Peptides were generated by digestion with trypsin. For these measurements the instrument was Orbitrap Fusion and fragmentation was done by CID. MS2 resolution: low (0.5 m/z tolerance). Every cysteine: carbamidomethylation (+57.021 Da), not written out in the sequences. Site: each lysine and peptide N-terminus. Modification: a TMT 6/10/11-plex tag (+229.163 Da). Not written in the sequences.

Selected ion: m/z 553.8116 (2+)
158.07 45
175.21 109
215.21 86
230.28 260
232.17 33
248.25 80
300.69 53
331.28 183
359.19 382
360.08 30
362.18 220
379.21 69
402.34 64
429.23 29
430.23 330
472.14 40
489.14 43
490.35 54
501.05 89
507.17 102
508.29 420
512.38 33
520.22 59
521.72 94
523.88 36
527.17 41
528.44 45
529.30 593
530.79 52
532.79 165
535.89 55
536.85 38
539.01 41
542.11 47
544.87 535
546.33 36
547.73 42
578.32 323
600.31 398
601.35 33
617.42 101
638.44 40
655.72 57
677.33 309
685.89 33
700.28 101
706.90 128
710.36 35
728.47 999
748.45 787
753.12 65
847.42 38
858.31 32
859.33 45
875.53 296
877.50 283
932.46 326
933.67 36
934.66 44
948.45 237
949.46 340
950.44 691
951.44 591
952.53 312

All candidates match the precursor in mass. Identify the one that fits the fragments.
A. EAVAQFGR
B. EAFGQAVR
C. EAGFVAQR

The answer is A, EAVAQFGR. The matched b and y ions number 14 for A, 7 for B and 6 for C.

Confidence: near certain
Assigned peaks:
b5: 728.47
y7: 748.45
b3: 529.30
precursor-H2O^2+: 544.87
b4: 600.31
b1: 359.19
b2: 430.23
b7: 932.46
y5: 578.32
y6: 677.33
b6: 875.53
y3-NH3: 362.18
a1: 331.28
y1: 175.21
y4: 507.17
y3: 379.21
a2: 402.34
y1-NH3: 158.07
a6: 847.42
b5-H2O: 710.36
b4 isotope: 601.35
y2: 232.17
b1 isotope: 360.08